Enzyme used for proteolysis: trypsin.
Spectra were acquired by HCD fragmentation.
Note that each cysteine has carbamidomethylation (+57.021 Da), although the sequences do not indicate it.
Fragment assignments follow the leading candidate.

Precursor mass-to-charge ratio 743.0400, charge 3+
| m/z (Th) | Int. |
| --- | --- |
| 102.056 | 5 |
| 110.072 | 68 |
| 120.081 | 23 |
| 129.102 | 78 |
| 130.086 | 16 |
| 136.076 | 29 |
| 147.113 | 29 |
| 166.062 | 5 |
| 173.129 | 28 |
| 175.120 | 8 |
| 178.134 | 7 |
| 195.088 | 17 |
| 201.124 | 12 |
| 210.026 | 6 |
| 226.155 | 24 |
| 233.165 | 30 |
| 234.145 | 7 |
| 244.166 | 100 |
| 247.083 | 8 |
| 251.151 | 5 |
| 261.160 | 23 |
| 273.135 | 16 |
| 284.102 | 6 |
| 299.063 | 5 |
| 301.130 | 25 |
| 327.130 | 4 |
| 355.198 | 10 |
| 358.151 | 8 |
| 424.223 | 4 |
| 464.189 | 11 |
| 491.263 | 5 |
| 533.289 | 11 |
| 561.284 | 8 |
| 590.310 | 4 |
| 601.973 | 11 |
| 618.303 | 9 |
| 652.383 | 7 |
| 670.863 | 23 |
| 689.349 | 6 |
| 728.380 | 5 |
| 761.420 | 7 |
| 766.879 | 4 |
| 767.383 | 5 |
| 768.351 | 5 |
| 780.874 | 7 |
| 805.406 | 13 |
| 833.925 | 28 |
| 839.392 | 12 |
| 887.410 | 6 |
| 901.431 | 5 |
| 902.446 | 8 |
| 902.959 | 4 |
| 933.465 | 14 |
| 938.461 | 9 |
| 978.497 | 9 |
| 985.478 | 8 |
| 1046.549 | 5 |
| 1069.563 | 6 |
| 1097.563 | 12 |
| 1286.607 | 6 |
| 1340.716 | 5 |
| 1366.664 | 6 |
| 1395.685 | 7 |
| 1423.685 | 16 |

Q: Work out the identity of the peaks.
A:
102.06,Imm-E
110.07,Imm-H
120.08,Imm-F
129.10,y1-18
130.09,y1-17
136.08,Imm-Y
147.11,y1
195.09,int HG
226.16,y2-18
233.17,a2
244.17,y2
261.16,b2
273.14,int YH-28
301.13,int YH
327.13,int GPGN(deam)
355.20,y3-18
358.15,int YHG
424.22,b3
533.29,a4
561.28,b4
590.31,a5
601.97,y17(3+)
618.30,b5
670.86,y12(2+)
689.35,y6
728.38,y13(2+)
805.41,y15(2+)
833.93,b15(2+)
887.41,b8
901.43,y8
902.45,y17(2+)
1340.72,y12

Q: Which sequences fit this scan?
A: LFYHGPGN(deam)LGIRPDQTSEPK (confidence 0.99)